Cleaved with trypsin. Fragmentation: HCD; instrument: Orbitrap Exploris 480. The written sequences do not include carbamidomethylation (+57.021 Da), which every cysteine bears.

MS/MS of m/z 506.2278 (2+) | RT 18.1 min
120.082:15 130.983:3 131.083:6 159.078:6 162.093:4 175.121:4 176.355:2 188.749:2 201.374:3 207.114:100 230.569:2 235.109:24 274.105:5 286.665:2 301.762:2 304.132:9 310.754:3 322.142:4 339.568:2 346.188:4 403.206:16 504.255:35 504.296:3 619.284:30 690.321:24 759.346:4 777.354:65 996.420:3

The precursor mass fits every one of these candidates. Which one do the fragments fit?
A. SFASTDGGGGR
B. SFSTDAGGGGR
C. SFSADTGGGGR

Choose C, SFSADTGGGGR.

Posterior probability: 99%
Peak identities: 175.12 (y1); 346.19 (y4); 403.21 (y5); 504.26 (y6); 619.28 (y7); 690.32 (y8); 777.35 (y9); 235.11 (b2); 322.14 (b3); 759.35 (y9-H2O); 304.13 (b3-H2O); 207.11 (a2); 131.08 (internal SA-CO); 159.08 (internal SA); 274.11 (internal SAD); 120.08 (imm(F))